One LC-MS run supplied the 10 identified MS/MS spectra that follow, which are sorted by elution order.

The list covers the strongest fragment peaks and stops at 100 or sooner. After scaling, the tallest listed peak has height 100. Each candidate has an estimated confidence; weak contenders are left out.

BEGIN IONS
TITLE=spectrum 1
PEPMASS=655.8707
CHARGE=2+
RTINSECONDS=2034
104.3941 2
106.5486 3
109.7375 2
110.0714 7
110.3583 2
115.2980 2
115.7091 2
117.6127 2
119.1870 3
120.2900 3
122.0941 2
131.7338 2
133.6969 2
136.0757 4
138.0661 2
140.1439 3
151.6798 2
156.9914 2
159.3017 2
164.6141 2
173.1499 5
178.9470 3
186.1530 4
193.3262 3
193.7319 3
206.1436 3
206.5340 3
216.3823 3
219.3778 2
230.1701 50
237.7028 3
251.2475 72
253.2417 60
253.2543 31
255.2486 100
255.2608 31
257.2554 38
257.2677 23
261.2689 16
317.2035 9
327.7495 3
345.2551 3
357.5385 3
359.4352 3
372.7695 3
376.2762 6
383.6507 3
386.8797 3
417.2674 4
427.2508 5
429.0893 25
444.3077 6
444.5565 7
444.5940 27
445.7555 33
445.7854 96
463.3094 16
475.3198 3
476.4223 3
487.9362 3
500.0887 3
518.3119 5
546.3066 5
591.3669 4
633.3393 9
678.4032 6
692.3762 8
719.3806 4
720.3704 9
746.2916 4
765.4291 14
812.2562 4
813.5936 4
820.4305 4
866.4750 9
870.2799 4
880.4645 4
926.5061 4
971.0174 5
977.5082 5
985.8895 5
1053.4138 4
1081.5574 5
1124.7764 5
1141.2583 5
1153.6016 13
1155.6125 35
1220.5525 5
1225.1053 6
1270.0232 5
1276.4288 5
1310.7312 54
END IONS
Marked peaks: cleaved tag 230.1701, b1 317.2035, y1 376.2762, a2 417.2674, b2-H2O 427.2508, y2 463.3094, a3 518.3119, b3 546.3066, y3 591.3669, b4 633.3393, y4 678.4032, a5 692.3762, b5 720.3704, y5 765.4291, y6 866.4750, y7-NH3 977.5082, parent 1310.7312
First choice: (tmt)-SQTSSQSK(tmt)
Estimated confidence: probable, 90%

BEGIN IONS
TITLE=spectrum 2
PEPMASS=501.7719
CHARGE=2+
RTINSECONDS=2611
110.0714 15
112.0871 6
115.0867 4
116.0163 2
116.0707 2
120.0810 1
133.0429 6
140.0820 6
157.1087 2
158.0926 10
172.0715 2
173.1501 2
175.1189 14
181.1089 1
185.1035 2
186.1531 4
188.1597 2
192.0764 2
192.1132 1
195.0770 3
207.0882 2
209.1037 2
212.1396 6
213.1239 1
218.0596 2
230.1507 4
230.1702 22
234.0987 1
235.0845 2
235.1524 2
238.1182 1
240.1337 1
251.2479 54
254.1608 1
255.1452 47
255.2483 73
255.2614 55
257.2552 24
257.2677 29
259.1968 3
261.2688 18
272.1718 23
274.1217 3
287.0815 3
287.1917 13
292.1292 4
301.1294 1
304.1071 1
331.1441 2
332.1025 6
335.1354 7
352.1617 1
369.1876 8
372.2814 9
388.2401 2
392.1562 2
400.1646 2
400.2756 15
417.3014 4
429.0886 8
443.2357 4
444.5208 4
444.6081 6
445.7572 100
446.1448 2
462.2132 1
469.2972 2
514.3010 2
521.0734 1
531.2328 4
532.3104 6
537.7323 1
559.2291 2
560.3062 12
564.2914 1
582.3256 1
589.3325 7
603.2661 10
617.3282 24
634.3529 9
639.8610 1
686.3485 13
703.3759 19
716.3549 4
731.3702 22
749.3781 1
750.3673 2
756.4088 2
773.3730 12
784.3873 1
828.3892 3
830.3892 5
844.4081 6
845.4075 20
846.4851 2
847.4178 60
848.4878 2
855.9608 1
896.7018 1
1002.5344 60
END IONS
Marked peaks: imm(R-NH3) 112.0871, imm(C(cam)) 133.0429, y1-H2O 157.1087, y1-NH3 158.0926, y1 175.1189, cleaved tag 230.1702, y2-H2O 254.1608, y2-NH3 255.1452, a1 259.1968, y2 272.1718, b1 287.1917, int LC(cam)G 331.1441, int C(cam)GN 332.1025, y3-NH3 369.1876, a2 372.2814, b2 400.2756, y4 443.2357, a3 532.3104, b3 560.3062, a4 589.3325, y5 603.2661, b4 617.3282, a5 703.3759, y6 716.3549, b5 731.3702, parent 1002.5344
First choice: (tmt)-GLC(cam)GNPR
Estimated confidence: secure, 99%

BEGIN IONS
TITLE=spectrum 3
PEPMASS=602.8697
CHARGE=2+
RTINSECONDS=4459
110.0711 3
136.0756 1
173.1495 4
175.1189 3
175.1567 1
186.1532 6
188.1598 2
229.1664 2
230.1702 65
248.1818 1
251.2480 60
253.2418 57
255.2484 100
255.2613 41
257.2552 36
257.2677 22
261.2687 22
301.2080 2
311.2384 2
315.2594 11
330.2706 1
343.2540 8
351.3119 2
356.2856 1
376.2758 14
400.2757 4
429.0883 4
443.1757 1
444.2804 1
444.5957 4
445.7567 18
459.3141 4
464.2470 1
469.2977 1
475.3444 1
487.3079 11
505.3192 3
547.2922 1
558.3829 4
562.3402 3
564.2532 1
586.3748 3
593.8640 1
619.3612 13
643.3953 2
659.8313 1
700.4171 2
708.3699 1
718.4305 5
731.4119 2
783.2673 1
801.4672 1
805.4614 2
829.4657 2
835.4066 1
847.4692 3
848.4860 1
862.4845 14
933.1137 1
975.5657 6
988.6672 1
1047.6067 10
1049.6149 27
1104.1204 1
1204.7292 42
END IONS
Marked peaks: cleaved tag 230.1702, a1 315.2594, b1 343.2540, y1 376.2758, b2 400.2757, a3 459.3141, b3-H2O 469.2977, b3 487.3079, y2 505.3192, a4 558.3829, y3 562.3402, b4 586.3748, parent-H2O++ 593.8640, y4 619.3612, b5 643.3953, b6 700.4171, y5 718.4305, a7 801.4672, y6 805.4614, b7 829.4657, y7 862.4845, parent 1204.7292
First choice: (tmt)-IGSVGGEK(tmt)
Estimated confidence: probable, 90%

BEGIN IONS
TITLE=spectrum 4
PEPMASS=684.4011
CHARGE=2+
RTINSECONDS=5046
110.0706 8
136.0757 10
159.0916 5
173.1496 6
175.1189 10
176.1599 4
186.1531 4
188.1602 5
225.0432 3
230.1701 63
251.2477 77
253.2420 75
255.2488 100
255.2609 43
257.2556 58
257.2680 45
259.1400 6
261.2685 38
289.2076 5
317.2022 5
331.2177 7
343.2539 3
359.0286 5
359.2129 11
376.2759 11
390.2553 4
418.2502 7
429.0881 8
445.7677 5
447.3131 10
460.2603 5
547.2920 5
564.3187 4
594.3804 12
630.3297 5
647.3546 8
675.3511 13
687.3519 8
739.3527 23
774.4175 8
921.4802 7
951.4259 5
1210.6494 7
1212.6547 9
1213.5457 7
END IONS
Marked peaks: cleaved tag 230.1701, a1 331.2177, b1 359.2129, y1 376.2759, y6-H2O++ 445.7677, y2 447.3131, b2 460.2603, b3 547.2920, y3 594.3804, a4 647.3546, b4 675.3511, b5 774.4175, b6 921.4802
First choice: (tmt)-ETSQVFAK(tmt)
Estimated confidence: probable, 90%

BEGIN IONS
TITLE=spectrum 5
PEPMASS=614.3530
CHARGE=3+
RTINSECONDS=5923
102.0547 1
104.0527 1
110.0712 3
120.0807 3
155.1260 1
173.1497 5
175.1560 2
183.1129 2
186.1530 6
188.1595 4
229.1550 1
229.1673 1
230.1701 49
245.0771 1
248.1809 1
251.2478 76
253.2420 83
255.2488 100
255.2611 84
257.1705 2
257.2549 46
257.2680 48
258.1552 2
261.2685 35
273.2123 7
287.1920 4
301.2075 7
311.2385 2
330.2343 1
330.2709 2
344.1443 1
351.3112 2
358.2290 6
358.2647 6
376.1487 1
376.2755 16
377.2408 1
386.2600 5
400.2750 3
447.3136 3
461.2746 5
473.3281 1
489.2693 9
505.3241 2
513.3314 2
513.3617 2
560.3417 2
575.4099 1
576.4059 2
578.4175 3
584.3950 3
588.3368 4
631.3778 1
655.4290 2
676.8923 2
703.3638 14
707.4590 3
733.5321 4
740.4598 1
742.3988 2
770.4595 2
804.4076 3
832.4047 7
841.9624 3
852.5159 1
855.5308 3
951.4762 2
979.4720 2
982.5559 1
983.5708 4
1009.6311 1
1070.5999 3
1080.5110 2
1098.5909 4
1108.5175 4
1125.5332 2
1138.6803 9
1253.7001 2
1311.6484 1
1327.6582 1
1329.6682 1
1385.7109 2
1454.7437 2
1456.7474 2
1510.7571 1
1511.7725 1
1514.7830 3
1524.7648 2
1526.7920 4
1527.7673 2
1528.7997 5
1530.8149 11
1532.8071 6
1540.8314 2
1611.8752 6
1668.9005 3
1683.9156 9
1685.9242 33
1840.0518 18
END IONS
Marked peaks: imm(E) 102.0547, imm(M) 104.0527, imm(F) 120.0807, cleaved tag 230.1701, a1 273.2123, b1 301.2075, a2 330.2343, b2 358.2290, y1-H2O 358.2647, y1 376.2755, a3 461.2746, b3 489.2693, y4++ 505.3241, a4 560.3417, b4 588.3368, y7++ 676.8923, b5 703.3638, y2 733.5321, a6 804.4076, b6 832.4047, a7 951.4762, b7 979.4720, y4 1009.6311, b8 1108.5175, y5 1138.6803, y6 1253.7001, y9 1540.8314
First choice: (tmt)-AGMVDEFEK(tmt)K(tmt)
Estimated confidence: probable, 90%
Looks chimeric with: (tmt)-GILAADESTGTM(ox)AK(tmt)/3 at m/z 613.67, with b2 400.2750, y2 447.3136, b3 513.3617, b4 584.3950, b5 655.4290, b6 770.4595

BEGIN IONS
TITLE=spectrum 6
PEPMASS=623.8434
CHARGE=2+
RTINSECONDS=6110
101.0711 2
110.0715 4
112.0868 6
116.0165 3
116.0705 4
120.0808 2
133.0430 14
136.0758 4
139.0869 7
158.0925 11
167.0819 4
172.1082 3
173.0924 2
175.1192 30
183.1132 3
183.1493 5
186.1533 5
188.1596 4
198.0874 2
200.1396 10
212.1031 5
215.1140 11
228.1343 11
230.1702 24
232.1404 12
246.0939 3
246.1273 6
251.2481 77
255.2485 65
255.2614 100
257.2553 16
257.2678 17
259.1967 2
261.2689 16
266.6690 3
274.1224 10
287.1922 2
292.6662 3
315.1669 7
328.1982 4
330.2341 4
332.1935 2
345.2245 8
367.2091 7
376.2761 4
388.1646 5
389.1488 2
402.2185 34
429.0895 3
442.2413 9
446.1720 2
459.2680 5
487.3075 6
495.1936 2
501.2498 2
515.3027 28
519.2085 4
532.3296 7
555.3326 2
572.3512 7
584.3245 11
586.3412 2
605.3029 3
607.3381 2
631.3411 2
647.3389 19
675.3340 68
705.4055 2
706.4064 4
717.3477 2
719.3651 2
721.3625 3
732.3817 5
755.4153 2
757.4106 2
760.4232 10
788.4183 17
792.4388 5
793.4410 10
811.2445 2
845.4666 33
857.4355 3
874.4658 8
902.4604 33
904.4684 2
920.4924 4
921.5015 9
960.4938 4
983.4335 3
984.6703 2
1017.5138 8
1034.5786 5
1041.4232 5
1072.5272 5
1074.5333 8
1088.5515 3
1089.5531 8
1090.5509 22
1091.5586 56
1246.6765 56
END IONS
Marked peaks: imm(R-NH3) 112.0868, imm(C(cam)) 133.0430, y1-NH3 158.0925, y1 175.1192, y2-NH3 215.1140, cleaved tag 230.1702, y2 232.1404, a1 259.1967, b1 287.1922, y3-NH3 328.1982, y3 345.2245, int C(cam)IN 388.1646, int DLC(cam) 389.1488, b2 402.2185, y4-NH3 442.2413, y4 459.2680, a3 487.3075, int LC(cam)IN 501.2498, b3 515.3027, y5 572.3512, a4 647.3389, b4 675.3340, y6 732.3817, a5 760.4232, b5 788.4183, y7 845.4666, a6 874.4658, b6 902.4604, y8 960.4938, parent 1246.6765
First choice: (tmt)-GDLC(cam)INIGR
Estimated confidence: secure, 99%

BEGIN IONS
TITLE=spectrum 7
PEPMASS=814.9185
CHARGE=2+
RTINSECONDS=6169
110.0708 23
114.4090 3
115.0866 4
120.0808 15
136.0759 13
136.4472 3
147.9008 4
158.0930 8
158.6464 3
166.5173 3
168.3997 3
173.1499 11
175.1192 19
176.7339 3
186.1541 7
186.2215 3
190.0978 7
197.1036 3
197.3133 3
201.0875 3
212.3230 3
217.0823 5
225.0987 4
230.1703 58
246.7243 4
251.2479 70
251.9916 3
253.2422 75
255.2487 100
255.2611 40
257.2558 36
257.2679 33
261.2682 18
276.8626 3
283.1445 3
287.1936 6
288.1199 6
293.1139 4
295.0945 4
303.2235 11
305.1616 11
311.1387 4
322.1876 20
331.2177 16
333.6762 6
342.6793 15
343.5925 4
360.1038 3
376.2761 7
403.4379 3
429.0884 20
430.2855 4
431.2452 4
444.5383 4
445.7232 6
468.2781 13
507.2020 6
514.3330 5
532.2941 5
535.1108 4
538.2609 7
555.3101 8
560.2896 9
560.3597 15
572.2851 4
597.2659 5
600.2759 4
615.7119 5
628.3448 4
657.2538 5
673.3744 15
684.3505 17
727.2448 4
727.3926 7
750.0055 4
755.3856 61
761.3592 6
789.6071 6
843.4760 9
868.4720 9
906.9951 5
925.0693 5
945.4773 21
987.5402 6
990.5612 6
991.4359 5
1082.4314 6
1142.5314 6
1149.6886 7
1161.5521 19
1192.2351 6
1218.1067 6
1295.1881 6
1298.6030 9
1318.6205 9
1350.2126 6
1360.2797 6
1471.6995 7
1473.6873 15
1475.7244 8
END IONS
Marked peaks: imm(H) 110.0708, imm(F) 120.0808, imm(Y) 136.0759, y1-NH3 158.0930, y1 175.1192, cleaved tag 230.1703, int SEA 288.1199, a1 303.2235, y2-NH3 305.1616, y2 322.1876, b1 331.2177, b2 468.2781, b3 555.3101, y9-H2O++ 572.2851, y4-NH3 597.2659, b4 684.3505, a5 727.3926, b5 755.3856, y5 761.3592, b6 868.4720, y7 945.4773, y9 1161.5521, y10 1298.6030
First choice: (tmt)-THSEALFYEFR
Estimated confidence: secure, 99%

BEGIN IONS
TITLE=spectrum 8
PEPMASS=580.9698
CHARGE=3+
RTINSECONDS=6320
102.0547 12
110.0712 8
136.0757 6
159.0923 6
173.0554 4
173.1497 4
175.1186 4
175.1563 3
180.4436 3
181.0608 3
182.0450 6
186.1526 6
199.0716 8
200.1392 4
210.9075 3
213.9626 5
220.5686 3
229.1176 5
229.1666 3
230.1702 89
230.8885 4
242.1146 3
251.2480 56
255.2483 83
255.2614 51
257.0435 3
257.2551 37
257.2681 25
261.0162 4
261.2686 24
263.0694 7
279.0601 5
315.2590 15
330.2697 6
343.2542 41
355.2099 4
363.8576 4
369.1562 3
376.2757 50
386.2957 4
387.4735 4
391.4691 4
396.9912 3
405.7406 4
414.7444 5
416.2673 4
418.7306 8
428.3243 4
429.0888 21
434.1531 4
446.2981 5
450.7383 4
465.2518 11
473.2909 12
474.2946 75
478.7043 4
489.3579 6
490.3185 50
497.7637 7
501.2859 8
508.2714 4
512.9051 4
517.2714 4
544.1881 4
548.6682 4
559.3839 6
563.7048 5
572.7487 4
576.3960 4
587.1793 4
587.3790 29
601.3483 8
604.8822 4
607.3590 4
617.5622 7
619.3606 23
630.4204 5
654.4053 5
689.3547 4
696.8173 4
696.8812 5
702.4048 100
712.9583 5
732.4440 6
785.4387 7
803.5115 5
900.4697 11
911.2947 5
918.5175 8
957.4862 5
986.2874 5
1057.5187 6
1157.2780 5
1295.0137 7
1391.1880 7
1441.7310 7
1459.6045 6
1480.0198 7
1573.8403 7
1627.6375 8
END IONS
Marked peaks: imm(E) 102.0547, cleaved tag 230.1702, a1 315.2590, b1 343.2542, y1 376.2757, a2 446.2981, y2-NH3 473.2909, b2 474.2946, y2 490.3185, a3 559.3839, b3 587.3790, y3-H2O 601.3483, y3 619.3606, b4 702.4048, b5-CH4SO 785.4387, b6-CH4SO 900.4697, b7-CH4SO 957.4862
First choice: (tmt)-LMLDM(ox)DGTENK(tmt)
Estimated confidence: secure, 99%

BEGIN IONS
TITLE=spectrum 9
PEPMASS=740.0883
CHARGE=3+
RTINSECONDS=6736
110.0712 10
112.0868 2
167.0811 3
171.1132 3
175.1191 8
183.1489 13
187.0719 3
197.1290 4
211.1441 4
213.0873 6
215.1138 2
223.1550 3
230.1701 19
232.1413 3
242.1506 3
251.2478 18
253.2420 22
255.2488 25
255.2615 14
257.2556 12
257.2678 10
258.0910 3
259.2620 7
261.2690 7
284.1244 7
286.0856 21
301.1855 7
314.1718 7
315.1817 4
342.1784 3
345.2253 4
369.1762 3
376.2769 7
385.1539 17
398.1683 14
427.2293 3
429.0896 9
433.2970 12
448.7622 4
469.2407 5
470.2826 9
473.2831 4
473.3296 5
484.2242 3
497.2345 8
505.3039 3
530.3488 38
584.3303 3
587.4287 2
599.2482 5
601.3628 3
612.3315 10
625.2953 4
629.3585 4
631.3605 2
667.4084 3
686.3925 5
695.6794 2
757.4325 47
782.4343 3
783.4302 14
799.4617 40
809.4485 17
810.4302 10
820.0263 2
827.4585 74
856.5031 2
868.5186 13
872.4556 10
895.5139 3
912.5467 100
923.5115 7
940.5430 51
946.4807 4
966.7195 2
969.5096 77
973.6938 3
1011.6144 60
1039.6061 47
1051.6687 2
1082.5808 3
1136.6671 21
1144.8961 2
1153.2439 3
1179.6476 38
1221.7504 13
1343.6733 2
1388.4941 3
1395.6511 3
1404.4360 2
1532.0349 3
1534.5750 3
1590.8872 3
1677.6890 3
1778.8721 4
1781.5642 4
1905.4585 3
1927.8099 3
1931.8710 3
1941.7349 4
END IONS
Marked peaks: imm(R-NH3) 112.0868, y1 175.1191, y2-NH3 215.1138, cleaved tag 230.1701, y2 232.1413, b2-NH3++ 242.1506, int PDA 284.1244, b3++ 315.1817, int NVQ 342.1784, y3 345.2253, int PDAN 398.1683, y4 473.2831, int PDANV 497.2345, a3 601.3628, b3-NH3 612.3315, int PDANVQ 625.2953, b3 629.3585, y6 686.3925, y7 757.4325, a5 799.4617, b5-H2O 809.4485, b5-NH3 810.4302, b5 827.4585, y8 872.4556, a6 912.5467, b6-NH3 923.5115, b6 940.5430, y9 969.5096, a7 1011.6144, b7 1039.6061, b8 1136.6671, y11 1179.6476
First choice: (tmt)-NREPTIVPIPDANVQIGR
Estimated confidence: secure, 99%

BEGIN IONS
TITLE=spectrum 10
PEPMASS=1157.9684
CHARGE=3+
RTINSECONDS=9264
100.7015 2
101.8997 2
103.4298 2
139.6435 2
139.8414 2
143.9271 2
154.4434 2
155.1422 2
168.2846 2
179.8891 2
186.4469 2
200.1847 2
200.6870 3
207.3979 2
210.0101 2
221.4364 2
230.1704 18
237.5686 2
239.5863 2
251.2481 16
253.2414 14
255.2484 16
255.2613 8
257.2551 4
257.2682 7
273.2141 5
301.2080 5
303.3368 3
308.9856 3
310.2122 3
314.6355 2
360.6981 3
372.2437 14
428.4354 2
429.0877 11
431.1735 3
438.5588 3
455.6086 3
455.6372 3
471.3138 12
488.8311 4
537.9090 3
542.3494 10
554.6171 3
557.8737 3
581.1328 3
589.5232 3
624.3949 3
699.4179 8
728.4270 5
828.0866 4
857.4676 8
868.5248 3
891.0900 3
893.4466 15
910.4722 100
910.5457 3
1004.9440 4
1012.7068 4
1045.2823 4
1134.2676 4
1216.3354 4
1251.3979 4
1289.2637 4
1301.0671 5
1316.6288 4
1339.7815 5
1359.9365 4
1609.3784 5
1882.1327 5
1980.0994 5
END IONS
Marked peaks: cleaved tag 230.1704, a1 273.2141, b1 301.2080, int PLV 310.2122, b2 372.2437, b3 471.3138, b4 542.3494, b5 728.4270, b6 857.4676, y8-NH3 893.4466, y8 910.4722
First choice: (tmt)-AAVAWEPNK(tmt)PLVIEEIEVDPPQANEVR
Estimated confidence: probable, 90%

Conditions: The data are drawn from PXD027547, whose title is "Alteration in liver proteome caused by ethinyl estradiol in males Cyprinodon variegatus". Sample from Cyprinodon variegatus. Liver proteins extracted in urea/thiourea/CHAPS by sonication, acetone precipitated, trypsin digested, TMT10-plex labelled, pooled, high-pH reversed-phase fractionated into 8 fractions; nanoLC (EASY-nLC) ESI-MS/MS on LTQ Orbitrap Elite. Recorded for this sample: run type: fraction series; material: liver; sex: male; TMT mix: 5 ethinyl estradiol 100 ng/L pools and 5 solvent control (DMSO) pools; time: 7 days exposure. Peptides were produced with trypsin as the protease. Note that the instrument was LTQ Orbitrap Elite.